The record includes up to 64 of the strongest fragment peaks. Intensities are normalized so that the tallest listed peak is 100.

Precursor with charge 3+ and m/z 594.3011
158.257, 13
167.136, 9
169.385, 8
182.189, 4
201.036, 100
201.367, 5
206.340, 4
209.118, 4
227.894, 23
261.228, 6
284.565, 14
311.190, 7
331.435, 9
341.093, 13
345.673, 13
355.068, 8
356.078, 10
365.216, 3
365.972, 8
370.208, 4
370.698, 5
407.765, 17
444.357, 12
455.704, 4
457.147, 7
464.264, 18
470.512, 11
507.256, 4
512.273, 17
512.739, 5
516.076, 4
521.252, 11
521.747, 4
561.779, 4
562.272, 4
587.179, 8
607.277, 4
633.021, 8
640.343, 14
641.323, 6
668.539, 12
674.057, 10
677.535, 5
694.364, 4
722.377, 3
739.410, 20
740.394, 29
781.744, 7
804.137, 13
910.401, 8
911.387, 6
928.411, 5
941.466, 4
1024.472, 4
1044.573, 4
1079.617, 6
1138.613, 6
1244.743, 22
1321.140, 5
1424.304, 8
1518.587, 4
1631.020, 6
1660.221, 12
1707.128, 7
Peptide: ELSHAFNEIVQ[Deamidated]FFAK
Match confidence: 35%
Alternatives: ELSHAFNEIVQFFAK selected as M+1 (confidence 20%)
Observed mass: 1779.881 Da
Peak labels (first sequence): 740.394: y6 | 521.252: b9++ | 910.401: b8-H2O | 641.323: y5 | 911.387: b8-NH3 | 512.739: b9-NH3++ | 928.411: b8 | 370.698: y6++ | 562.272: b10-NH3++ | 561.779: b10-H2O++ | 1024.472: b9-NH3 | 455.704: b8-H2O++ | 365.216: y3

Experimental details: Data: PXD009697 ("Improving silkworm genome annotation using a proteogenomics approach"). The sample was taken from Bombyx mori. The peptides come from proteins digested with trypsin. These spectra were measured on LTQ Orbitrap.